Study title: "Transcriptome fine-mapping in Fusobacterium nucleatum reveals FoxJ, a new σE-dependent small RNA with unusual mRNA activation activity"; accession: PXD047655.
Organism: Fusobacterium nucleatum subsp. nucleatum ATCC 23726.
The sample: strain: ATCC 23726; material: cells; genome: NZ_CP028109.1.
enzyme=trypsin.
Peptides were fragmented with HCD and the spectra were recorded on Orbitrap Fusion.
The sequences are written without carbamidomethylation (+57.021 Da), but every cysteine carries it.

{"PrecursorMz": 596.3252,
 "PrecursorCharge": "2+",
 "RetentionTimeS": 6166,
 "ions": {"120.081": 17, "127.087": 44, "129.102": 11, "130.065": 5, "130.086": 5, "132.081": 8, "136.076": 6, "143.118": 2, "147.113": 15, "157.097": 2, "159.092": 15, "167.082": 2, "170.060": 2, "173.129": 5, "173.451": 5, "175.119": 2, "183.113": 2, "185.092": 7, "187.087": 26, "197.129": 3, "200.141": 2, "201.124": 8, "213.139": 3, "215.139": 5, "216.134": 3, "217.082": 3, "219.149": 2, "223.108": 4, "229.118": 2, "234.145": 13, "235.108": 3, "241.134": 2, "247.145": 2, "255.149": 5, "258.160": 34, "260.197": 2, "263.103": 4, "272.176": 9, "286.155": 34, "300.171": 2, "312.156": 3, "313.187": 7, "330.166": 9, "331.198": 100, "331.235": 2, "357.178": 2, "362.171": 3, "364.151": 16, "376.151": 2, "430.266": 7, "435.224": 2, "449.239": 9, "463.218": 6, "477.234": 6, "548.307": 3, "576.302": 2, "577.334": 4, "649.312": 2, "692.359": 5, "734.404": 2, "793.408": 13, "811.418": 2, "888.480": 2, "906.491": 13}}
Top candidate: VWLTDFVPSK
P(correct): 0.99
Not ruled out: none
Modified residues: none; Molecular formula: C58H86N12O15; Calculated mass: 1190.6336 Da; Precursor error: +1.9 ppm; Matched intensity: 70%; Protein match: Probable RNA 2'-phosphotransferase (kptA, Q8R5N7); Position in protein: 166-175; Taxon: Fusobacterium nucleatum; Precursor neutral mass: 1190.636 Da; Stretches of unproven order: V1-W2
Ions assigned:
120.081	immonium F
129.102	y1-H2O
130.086	y1-NH3
147.113	y1
157.097	internal PS-CO
159.092	immonium W
167.082	internal PS-H2O
185.092	internal PS
197.129	internal VP
215.139	internal LT
216.134	y2-H2O
217.082	internal TD
219.149	internal FV-CO
234.145	y2
235.108	internal DF-CO
247.145	internal FV
258.160	a2
263.103	internal DF
272.176	internal WL-CO
286.155	b2
300.171	internal WL
312.156	internal LTD-H2O
313.187	y3-H2O
330.166	internal LTD
331.198	y3
362.171	internal DFV
364.151	internal TDF
430.266	y4
463.218	internal TDFV
477.234	internal LTDF
577.334	y5
692.359	y6
793.408	y7
888.480	y8-H2O
906.491	y8